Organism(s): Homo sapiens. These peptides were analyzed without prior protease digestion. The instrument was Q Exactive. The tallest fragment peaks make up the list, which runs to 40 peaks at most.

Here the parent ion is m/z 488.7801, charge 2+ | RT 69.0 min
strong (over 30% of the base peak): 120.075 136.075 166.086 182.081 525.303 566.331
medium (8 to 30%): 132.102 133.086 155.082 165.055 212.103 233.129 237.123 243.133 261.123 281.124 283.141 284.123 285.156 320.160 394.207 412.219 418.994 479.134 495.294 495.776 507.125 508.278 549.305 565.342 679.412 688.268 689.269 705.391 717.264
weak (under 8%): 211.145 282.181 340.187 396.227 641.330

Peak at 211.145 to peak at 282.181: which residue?
The gap equals 71.036 and corresponds to alanine (A), which has a residue mass of 71.037.

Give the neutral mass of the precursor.
975.546 Da, the result of (m/z minus 1.00728) times 2.

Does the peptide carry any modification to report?
No, none to report.

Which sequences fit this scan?
LPAVSPVFF
Posterior probability: 90%

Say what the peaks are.
ion	m/z
y1	166.086
y3	412.219
b2	211.145
b3	282.181
b6	565.342

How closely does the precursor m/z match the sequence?
The error is +2.8 ppm relative to the theoretical m/z of 488.7788.

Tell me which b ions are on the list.
b2, b3 and b6.